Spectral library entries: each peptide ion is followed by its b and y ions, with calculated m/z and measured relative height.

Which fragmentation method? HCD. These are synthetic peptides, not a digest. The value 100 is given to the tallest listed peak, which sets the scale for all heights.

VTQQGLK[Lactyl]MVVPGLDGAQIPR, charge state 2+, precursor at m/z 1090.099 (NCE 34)
175.119	8	y1
201.123	6	b2
272.172	22	y2
329.182	3	b3
385.256	3	y3
457.241	4	b4
513.314	3	y4
514.262	5	b5
627.346	5	b6
627.350	5	b11++
641.373	53	y6
756.400	3	y7
827.462	3	b7
926.505	5	y9
958.503	3	b8
1023.558	100	y10
1040.565	1	y19++
1122.627	30	y11
1221.695	19	y12
1352.735	21	y13
1552.852	9	y14
1722.957	3	y16

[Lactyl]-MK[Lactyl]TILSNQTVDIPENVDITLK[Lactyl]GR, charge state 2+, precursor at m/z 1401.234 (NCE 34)
175.119	3	y1
204.069	1	b1
232.140	10	y2
404.185	23	b2
432.257	8	y3
505.233	21	b3
545.341	6	y4
618.317	13	b4
646.388	13	y5
657.357	1	y11++
731.401	9	b5
759.472	17	y6
818.433	3	b6
874.499	10	y7
973.568	3	y8
1060.534	6	b8
1087.611	6	y9
1161.582	1	b9
1216.653	2	y10
1313.706	100	y11
1426.790	17	y12
1541.817	20	y13
1640.885	6	y14
1741.933	7	y15
1869.992	2	y16
1984.035	2	y17

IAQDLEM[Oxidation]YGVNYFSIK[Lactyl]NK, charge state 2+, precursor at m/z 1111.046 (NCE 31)
147.113	8	y1
185.128	12	b2
261.156	24	y2
313.187	17	b3
428.214	29	b4
461.272	62	y3
541.298	4	b5
574.356	12	y4
661.388	35	y5
670.341	100	b6
702.862	1	y11++
808.456	17	y6
817.376	6	b7
971.520	10	y7
980.439	5	b8
1037.461	7	b9
1054.504	2	y17++
1085.563	26	y8
1136.529	2	b10
1184.631	6	y9
1241.652	28	y10
1250.572	2	b11
1404.716	16	y11
1413.635	3	b12
1551.751	6	y12
1680.794	8	y13
1908.905	1	y15

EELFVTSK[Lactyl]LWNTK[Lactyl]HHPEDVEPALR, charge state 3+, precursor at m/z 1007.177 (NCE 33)
175.119	24	y1
259.092	64	b2
288.203	3	y2
372.177	41	b3
456.293	39	y4
519.245	12	b4
581.796	4	y10++
585.336	7	y5
618.313	4	b5
650.326	5	y11++
684.404	32	y6
750.384	7	y12++
799.431	11	y7
800.908	4	y13++
857.929	23	y14++
928.473	3	y8
929.473	3	b14++
950.969	39	y15++
1007.511	64	y16++
1025.526	100	y9
1107.569	12	y17++
1151.085	24	y18++
1162.585	48	y10
1201.609	57	y19++
1251.143	27	y20++
1299.644	22	y11
1324.677	14	y21++
1381.219	4	y22++
1499.760	9	y12
1600.808	4	y13
1714.851	7	y14

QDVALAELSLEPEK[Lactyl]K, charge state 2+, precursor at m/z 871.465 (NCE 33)
147.113	74	y1
244.093	12	b2
343.161	76	b3
414.198	13	b4
527.282	100	b5
598.320	78	b6
727.362	75	b7
807.435	8	y14++
840.446	49	b8

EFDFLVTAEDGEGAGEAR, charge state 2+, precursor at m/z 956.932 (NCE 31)
175.119	100	y1
246.156	29	y2
277.118	10	b2
375.199	2	y3
392.145	17	b3
432.220	4	y4
503.257	4	y5
539.214	22	b4
560.279	16	y6
652.298	9	b5
689.321	12	y7
746.343	36	y8
751.366	11	b6
761.363	36	y15++
852.414	3	b7
861.370	13	y9
990.412	18	y10
1052.494	3	b9
1061.449	26	y11
1162.497	77	y12
1224.542	4	b11
1261.566	53	y13
1374.650	13	y14
1521.718	12	y15